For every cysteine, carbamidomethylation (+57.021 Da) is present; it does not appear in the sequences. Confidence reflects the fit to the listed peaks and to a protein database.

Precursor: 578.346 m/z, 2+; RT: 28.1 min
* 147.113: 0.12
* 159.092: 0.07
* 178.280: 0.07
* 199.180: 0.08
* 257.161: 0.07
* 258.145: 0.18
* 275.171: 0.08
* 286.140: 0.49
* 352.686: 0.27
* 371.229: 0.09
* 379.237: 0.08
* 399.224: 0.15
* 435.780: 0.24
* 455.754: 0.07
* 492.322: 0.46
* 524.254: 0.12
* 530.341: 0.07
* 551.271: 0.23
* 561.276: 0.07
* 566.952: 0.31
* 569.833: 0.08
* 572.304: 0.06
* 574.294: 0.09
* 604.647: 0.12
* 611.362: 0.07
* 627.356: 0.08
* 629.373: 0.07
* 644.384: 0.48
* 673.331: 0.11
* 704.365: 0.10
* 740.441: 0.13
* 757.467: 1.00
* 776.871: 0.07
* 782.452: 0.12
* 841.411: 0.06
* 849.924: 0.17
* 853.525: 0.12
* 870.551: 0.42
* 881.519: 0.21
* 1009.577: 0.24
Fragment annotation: 147.113 = y1; 257.161 = y2-H2O; 258.145 = a3; 275.171 = y2; 286.140 = b3; 371.229 = a4; 379.237 = y6++; 399.224 = b4; 435.780 = y7++; 492.322 = y8++; 530.341 = y4; 569.833 = parent-NH3++; 627.356 = y5-NH3; 644.384 = y5; 740.441 = y6-NH3; 757.467 = y6; 782.452 = b7; 853.525 = y7-NH3; 870.551 = y7; 881.519 = b8; 1009.577 = b9
Call: GDLLLNRVQK (prob. 0.99)
PTMs: none
Chemical formula: C50H90N16O15
Calculated monoisotopic mass: 1154.6772 Da
Intensity explained: 69%
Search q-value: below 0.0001
Observed mass: 1154.677 Da

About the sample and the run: The study's record names Homo sapiens and Mus musculus. The peptides come from proteins digested with trypsin. Instrument: Orbitrap Fusion Lumos; fragmentation: HCD.